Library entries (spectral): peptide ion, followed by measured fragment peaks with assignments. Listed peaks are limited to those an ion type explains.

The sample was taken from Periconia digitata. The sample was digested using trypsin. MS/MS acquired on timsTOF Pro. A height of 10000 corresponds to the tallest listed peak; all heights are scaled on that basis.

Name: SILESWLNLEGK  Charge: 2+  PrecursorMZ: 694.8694
<243.131, 389> "LE internal"
<314.205, 622> "b3"
<330.164, 698> "LES internal"
<333.175, 252> "y3"
<425.234, 297> "b4-H2O"
<443.247, 1055> "b4"
<446.259, 659> "y4"
<473.752, 539> "y8 2+"
<501.242, 207> "SWLN internal"
<512.274, 292> "b5-H2O"
<529.761, 102> "y9-NH3 2+"
<530.271, 725> "b5"
<560.298, 2524> "y5"
<655.372, 263> "y6-H2O"
<673.381, 3835> "y6"
<698.347, 432> "b6-H2O"
<716.355, 750> "b6"
<811.429, 123> "b7-H2O"
<829.435, 179> "b7"
<859.466, 3157> "y7"
<925.473, 104> "b8-H2O"
<928.486, 259> "y8-H2O"
<946.494, 9858> "y8"
<1039.536, 318> "b9-NH3"
<1057.528, 1376> "y9-H2O"
<1075.534, 6084> "y9"
<1170.590, 1096> "y10-H2O"
<1188.624, 10000> "y10"
<1284.682, 205> "y11-NH3"
Probability correct: 0.99

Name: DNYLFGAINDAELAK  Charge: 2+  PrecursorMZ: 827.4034
<212.064, 129> "b2-H2O"
<230.073, 964> "b2"
<331.227, 108> "y3"
<365.142, 534> "a3"
<375.129, 211> "b3-H2O"
<393.136, 4417> "b3"
<424.217, 197> "YLF internal"
<478.225, 289> "a4"
<488.205, 252> "b4-H2O"
<506.219, 3384> "b4"
<531.311, 140> "y5"
<625.294, 1070> "a5"
<636.262, 620> "b5-NH3"
<646.333, 792> "y6"
<653.284, 1646> "b5"
<693.289, 406> "b6-NH3"
<710.312, 601> "b6"
<753.353, 359> "a7"
<760.378, 3669> "y7"
<763.332, 117> "b7-H2O"
<764.323, 1217> "b7-NH3"
<781.345, 1304> "b7"
<873.464, 3721> "y8"
<877.400, 306> "b8-NH3"
<894.444, 420> "b8"
<944.499, 2124> "y9"
<983.503, 146> "y10-H2O"
<1001.522, 10000> "y10"
<1008.472, 179> "b9"
<1130.560, 191> "y11-H2O"
<1148.589, 9980> "y11"
<1176.519, 150> "b11-H2O"
<1261.675, 2578> "y12"
<1424.737, 1112> "y13"
<1653.796, 651> "parent"
Probability correct: 0.99

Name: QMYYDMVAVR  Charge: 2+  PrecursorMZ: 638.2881
<260.101, 290> "b2"
<345.226, 1074> "y3"
<405.154, 252> "b3-H2O"
<423.164, 673> "b3"
<427.210, 642> "y7 2+"
<442.157, 687> "YYD internal"
<444.289, 1374> "y4"
<569.213, 690> "b4-NH3"
<575.328, 3378> "y5"
<629.790, 4631> "parent-NH3 2+"
<683.242, 524> "b5-H2O"
<684.232, 1817> "b5-NH3"
<690.357, 7677> "y6"
<815.258, 312> "b6-NH3"
<853.419, 8880> "y7"
<913.347, 389> "b7-H2O"
<1016.478, 10000> "y8"
<1147.522, 1473> "y9"
<1275.576, 2399> "parent"
Probability correct: 0.99